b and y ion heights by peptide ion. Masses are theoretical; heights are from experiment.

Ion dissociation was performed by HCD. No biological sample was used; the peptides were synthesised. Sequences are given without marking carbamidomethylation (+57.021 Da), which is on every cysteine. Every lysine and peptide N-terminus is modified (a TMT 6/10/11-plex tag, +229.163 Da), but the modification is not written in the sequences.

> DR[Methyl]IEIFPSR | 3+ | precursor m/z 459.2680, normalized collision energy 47
Mz 175.119 Int 74 = y1, Mz 180.106 Int 2 = y3++, Mz 258.161 Int 19 = b2++, Mz 262.151 Int 11 = y2,
Mz 314.703 Int 5 = b3++, Mz 345.197 Int 100 = b1, Mz 359.204 Int 46 = y3, Mz 379.224 Int 100 = b4++,
Mz 435.766 Int 11 = b5++, Mz 506.272 Int 24 = y4, Mz 509.300 Int 5 = b6++, Mz 515.314 Int 2 = b2,
Mz 516.303 Int 3 = y8++, Mz 619.356 Int 14 = y5, Mz 628.398 Int 1 = b3, Mz 748.399 Int 9 = y6,
Mz 757.441 Int 10 = b4, Mz 861.483 Int 5 = y7, Mz 870.525 Int 2 = b5

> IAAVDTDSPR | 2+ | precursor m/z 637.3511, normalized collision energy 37
Mz 175.119 Int 29 = y1, Mz 272.172 Int 16 = y2, Mz 343.254 Int 37 = b1, Mz 359.204 Int 100 = y3,
Mz 414.291 Int 26 = b2, Mz 474.231 Int 2 = y4, Mz 485.328 Int 31 = b3, Mz 575.278 Int 53 = y5,
Mz 584.397 Int 20 = b4, Mz 690.305 Int 6 = y6, Mz 699.424 Int 49 = b5, Mz 789.374 Int 5 = y7,
Mz 800.472 Int 4 = b6, Mz 860.411 Int 11 = y8, Mz 915.498 Int 47 = b7, Mz 931.448 Int 31 = y9,
Mz 1002.531 Int 11 = b8

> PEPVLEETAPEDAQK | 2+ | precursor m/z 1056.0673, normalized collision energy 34
Mz 327.223 Int 2 = b1, Mz 376.276 Int 35 = y1, Mz 456.266 Int 100 = b2, Mz 504.334 Int 15 = y2,
Mz 553.318 Int 7 = b3, Mz 575.371 Int 69 = y3, Mz 652.387 Int 26 = b4, Mz 690.398 Int 12 = y4,
Mz 765.471 Int 18 = b5, Mz 819.441 Int 2 = y5, Mz 894.513 Int 15 = b6, Mz 916.494 Int 48 = y6,
Mz 987.531 Int 12 = y7, Mz 1023.556 Int 13 = b7, Mz 1088.578 Int 9 = y8, Mz 1124.604 Int 12 = b8,
Mz 1195.641 Int 14 = b9, Mz 1217.621 Int 7 = y9, Mz 1346.664 Int 6 = y10, Mz 1459.748 Int 3 = y11,
Mz 1536.763 Int 5 = b12, Mz 1655.869 Int 6 = y13